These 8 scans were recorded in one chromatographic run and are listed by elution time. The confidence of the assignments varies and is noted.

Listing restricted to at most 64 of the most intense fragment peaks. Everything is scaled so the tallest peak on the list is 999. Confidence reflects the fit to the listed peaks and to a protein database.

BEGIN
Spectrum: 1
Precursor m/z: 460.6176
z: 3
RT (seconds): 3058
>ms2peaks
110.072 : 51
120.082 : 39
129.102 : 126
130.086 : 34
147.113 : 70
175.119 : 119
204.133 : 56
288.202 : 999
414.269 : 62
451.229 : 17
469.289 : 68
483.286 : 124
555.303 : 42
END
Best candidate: IGRKPYLHPLGK as its M+1 isotope
Confidence: fairly confident
Could also be: none
PTMs: none | Elemental formula: C65H107N19O14 | Intensity explained: 29% | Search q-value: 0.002 | Taxon: Pseudomonas putida
What each peak is: imm(H) (110.072) | y1-H2O (129.102) | y1-NH3 (130.086) | y1 (147.113) | y2 (204.133) | y4 (414.269) | b8 2+ (483.286)

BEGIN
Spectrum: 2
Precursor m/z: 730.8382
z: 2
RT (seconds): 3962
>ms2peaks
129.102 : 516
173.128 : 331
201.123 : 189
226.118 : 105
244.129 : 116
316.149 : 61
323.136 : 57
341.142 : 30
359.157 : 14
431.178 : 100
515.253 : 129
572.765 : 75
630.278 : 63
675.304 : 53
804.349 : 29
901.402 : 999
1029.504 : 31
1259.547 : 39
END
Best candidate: SLDDKPEYSYSR as its M+1 isotope
Confidence: confident
Could also be: none
PTMs: none | Elemental formula: C63H94N16O24 | Intensity explained: 76% | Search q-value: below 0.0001 | Taxon: Pseudomonas putida
What each peak is: a2 (173.128) | b2 (201.123) | int. DK (244.129) | b3 (316.149) | int. DDK (359.157) | b4 (431.178) | y8 2+ (515.253) | y9 2+ (572.765) | y10 2+ (630.278) | y5 (675.304) | y6 (804.349) | y7 (901.402) | y8 (1029.504) | y10 (1259.547)

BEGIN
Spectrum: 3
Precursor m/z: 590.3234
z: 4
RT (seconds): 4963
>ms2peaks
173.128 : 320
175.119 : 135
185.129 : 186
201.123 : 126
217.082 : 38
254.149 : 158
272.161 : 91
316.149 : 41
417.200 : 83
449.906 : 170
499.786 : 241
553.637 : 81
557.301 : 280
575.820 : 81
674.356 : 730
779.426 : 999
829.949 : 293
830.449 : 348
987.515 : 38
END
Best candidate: IASITDVTPIPHN(+0.98)GC(+57.02)RPPKKR
Confidence: fairly confident
Could also be: none
PTMs: deamidation on N13 and carbamidomethylation on C15 | Elemental formula: C102H172N32O30S | Error: +0.3 ppm | Intensity explained: 98% | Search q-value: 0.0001 | Taxon: Pseudomonas putida
What each peak is: int. SI-CO (173.128) | y1 (175.119) | b2 (185.129) | int. SI (201.123) | int. TD (217.082) | b3-H2O (254.149) | b3 (272.161) | int. TDV (316.149) | int. SITD (417.200) | y11 3+ (449.906) | y8 2+ (499.786) | y14 3+ (553.637) | y9 2+ (557.301) | y11 2+ (674.356) | y13 2+ (779.426) | y14 2+ (829.949) | y14 2+ isotope (830.449) | y17 2+ (987.515)

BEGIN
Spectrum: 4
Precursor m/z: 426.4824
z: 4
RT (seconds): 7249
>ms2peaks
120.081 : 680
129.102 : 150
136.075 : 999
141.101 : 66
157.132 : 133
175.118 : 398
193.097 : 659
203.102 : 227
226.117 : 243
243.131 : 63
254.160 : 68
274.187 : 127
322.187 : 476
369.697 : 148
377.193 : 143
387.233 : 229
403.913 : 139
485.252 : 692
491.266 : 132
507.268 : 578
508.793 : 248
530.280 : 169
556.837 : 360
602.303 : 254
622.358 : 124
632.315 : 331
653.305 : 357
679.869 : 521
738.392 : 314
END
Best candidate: LTEDNIKDTLREVR as its M+1 isotope
Confidence: confident
Could also be: none
PTMs: none | Elemental formula: C71H124N22O26 | Intensity explained: 20% | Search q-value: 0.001 | Taxon: Pseudomonas putida
What each peak is: y1 (175.118) | y2 (274.187) | y6 2+ (387.233) | y8 2+ (508.793) | y13 3+ (530.280) | y10 2+ (622.358) | y11 2+ (679.869)

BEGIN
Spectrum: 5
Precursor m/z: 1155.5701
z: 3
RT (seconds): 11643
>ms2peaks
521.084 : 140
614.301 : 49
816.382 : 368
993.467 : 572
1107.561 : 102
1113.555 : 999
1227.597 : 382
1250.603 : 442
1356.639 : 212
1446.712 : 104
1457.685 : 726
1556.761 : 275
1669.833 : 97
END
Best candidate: SGIPEAKEYAGFPVGGSFLVTENPTVAMQHMAK as its M+1 isotope
Confidence: fairly confident
Could also be: none
PTMs: none | Elemental formula: C155H239N39O47S2 | Intensity explained: 84% | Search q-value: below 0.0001 | Taxon: Pseudomonas putida
What each peak is: y5 (614.301) | y7 (816.382) | y21 2+ (1107.561) | y10 (1113.555) | y11 (1227.597) | b12 (1250.603) | y12 (1356.639) | b14 (1446.712) | y13 (1457.685) | y14 (1556.761) | y15 (1669.833)

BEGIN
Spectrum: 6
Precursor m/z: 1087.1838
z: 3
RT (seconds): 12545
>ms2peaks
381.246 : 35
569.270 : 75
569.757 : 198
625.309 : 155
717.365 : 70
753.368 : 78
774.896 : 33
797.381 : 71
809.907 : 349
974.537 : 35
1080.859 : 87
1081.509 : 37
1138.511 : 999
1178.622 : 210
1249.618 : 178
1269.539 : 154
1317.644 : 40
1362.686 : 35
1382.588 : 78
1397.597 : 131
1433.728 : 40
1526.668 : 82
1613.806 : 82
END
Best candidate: LPVAIHSDSEEALANALEQMPEDLDEHQR as its M+2 isotope
Confidence: fairly confident
Could also be: none
PTMs: none | Elemental formula: C137H217N39O51S | Intensity explained: 84% | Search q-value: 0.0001 | Taxon: Pseudomonas putida
What each peak is: b4 (381.246) | y4 (569.270) | y9 2+ (569.757) | b12 2+ (625.309) | b14 2+ (717.365) | y6 (797.381) | b16 2+ (809.907) | precursor-NH3 3+ (1080.859) | y9 (1138.511) | b12 (1249.618) | y10 (1269.539) | b13 (1362.686) | y24 2+ (1382.588) | y11 (1397.597) | b14 (1433.728) | y12 (1526.668)

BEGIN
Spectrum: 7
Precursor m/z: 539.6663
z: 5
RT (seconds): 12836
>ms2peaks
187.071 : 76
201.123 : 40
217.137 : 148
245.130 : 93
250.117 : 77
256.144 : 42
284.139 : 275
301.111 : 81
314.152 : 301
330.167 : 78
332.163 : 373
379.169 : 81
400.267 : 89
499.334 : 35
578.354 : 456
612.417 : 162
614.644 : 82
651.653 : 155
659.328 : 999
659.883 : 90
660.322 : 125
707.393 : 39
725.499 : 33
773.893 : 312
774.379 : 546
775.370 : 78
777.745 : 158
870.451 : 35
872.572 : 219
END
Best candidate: MLSMLFETGHPWLTFKDPC(+57.02)NLR as its M+1 isotope
Confidence: tentative
Could also be: none
What each peak is: int. LS (201.123) | a2 (217.137) | b2 (245.130) | int. PW-CO (256.144) | int. PW (284.139) | b3-H2O (314.152) | y5 2+ (330.167) | b3 (332.163) | y6-NH3 2+ (379.169) | y15 3+ (614.644) | y5 (659.328) | y12 2+ (773.893)

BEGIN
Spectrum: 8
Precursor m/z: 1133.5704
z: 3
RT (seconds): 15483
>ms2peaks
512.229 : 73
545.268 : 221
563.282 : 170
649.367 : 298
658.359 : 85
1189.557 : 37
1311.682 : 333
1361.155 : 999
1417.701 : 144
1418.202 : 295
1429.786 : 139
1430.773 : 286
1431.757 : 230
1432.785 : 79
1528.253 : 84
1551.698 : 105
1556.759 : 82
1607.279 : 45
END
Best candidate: ALTGGYLPLAAC(+57.02)LTTDKVYQAFYDDYPTLR as its M+2 isotope
Confidence: tentative
Could also be: none
What each peak is: b6-H2O (545.268) | b6 (563.282) | y5 (649.367) | b7-H2O (658.359) | y9 (1189.557) | y23 2+ (1361.155) | y24 2+ (1417.701) | y24 2+ isotope (1418.202) | y12 (1551.698)

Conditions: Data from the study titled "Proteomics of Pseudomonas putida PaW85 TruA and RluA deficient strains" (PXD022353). Source species: Pseudomonas putida KT2440. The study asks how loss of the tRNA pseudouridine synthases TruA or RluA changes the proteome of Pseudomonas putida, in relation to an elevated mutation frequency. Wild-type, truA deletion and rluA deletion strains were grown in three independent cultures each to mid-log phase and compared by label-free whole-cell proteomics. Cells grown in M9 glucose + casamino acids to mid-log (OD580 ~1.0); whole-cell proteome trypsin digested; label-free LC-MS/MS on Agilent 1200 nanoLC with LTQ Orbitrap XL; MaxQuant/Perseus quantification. Sample details: strain: PaW85 (KT2440 isogenic); material: whole cells; genotype: wild type; medium: M9 glucose + casamino acids; time: mid-log phase. Digested with trypsin. Spectra from LTQ Orbitrap XL.